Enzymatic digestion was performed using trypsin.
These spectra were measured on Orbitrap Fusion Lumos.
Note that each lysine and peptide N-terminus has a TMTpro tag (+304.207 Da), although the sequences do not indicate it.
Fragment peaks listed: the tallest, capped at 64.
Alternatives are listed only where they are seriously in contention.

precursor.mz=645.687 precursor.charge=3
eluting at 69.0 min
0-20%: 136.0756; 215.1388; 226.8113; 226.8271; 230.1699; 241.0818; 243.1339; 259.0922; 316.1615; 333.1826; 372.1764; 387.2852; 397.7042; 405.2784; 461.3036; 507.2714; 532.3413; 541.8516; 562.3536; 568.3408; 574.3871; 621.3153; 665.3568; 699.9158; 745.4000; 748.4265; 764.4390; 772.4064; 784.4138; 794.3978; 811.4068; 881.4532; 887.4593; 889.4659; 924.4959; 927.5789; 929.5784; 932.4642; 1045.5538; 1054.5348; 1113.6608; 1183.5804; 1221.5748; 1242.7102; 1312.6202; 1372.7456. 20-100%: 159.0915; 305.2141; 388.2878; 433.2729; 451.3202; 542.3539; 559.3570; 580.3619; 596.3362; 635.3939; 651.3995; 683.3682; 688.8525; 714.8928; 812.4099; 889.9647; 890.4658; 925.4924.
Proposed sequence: SN[Deamidated]NIRIEEDLLGTR
Conf.: 99%
Alternatives: -
Calculated monoisotopic mass: 1934.0394 Da
Explained intensity: 19%
Backbone bonds with an ion: 8 of 13
Precursor neutral mass: 1934.039 Da
Peak identities: 714.89: y12++, 305.21: whole tag, 688.85: b9++, 559.36: y5, 333.18: y3, 772.41: y13++, 507.27: b2, 621.32: b3, 1045.55: y9, 745.40: b10++, 932.46: y8, 316.16: y3-NH3